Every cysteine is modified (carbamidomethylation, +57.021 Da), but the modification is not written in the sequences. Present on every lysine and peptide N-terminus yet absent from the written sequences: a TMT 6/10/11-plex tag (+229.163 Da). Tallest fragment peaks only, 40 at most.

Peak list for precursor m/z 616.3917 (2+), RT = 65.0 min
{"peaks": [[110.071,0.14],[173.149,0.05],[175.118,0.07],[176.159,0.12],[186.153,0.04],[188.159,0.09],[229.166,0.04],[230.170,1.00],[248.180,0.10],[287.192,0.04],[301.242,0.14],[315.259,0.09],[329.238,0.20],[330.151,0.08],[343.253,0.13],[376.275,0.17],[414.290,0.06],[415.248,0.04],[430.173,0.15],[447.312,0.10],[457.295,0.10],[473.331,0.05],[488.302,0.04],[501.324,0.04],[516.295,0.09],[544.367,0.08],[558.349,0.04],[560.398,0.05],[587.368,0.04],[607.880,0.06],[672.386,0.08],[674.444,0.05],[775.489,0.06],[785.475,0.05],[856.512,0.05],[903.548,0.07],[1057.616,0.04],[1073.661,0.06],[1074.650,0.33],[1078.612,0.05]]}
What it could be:
1. VQTNLAK 99%
Modified residues: only the fixed ones; Molecular formula: C49[13C]8H100N12[15N]2O15; Monoisotopic mass: 1230.7702 Da; Intensity explained: 52%; Protein: Alpha-2-macroglobulin like 1 (A2ML1, F6YA47); Observed mass: 1230.769 Da
Ions assigned: tag ion 230.170, a1+ 301.242, b1+ 329.238, y1+ 376.275, y2+ 447.312, b2+ 457.295, b3+ 558.349, y3+ 560.398, prec-NH3++ 607.880, b4+ 672.386, y4+ 674.444, y5+ 775.489, b5+ 785.475, b6+ 856.512, y6+ 903.548

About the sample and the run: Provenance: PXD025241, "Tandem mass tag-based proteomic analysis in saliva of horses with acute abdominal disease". Derived from Equus caballus. The sample: material: saliva; mixed conditions: acute abdominal disease and healthy horses with pooled internal standard. Cleaved with trypsin. Mass spectrometer: Q Exactive Plus.